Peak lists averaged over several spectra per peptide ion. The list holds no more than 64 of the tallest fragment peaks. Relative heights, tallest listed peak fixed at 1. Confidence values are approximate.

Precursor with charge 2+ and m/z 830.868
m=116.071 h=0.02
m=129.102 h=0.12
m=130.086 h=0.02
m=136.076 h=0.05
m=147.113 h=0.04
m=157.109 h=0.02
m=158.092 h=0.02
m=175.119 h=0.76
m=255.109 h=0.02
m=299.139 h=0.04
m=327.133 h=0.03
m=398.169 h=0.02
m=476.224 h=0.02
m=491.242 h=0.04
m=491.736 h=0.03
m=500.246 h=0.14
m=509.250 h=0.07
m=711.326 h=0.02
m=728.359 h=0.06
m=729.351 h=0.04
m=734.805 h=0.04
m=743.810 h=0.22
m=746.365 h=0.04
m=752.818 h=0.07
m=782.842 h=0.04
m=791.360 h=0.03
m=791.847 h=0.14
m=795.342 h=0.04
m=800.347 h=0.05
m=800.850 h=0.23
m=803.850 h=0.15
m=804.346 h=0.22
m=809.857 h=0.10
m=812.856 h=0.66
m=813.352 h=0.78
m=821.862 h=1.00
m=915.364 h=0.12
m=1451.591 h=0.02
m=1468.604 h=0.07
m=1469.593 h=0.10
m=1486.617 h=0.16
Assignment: YYAMDRDNRWDR - confident
PTMs: none | Chemical formula: C71H101N23O22S | Calculated monoisotopic mass: 1659.7212 Da | Protein match: 2,3-bisphosphoglycerate-independent phosphoglycerate mutase (gpmI, P37689) | Protein positions: 188-199 | Species: Escherichia coli | Order not fixed by the main ion series: M4-D5, R6-D7, N8-R9, W10-D11
Peak assignments: 136.076 (Imm-Y), 157.109 (y1-H2O+), 158.092 (y1-NH3+), 175.119 (y1+), 299.139 (a2+), 327.133 (b2+), 398.169 (b3+), 476.224 (y3+), 500.246 (y7-H2O++), 509.250 (y7++), 728.359 (y5-H2O+), 729.351 (y5-H2O+ M+1), 734.805 (b11-H2O++), 743.810 (b11++), 746.365 (y5+), 821.862 (prec-H2O++), 915.364 (b7+), 1468.604 (b11-H2O+), 1469.593 (b11-NH3+), 1486.617 (b11+)

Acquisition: Origin (species): Escherichia coli. Fragmentation type: HCD.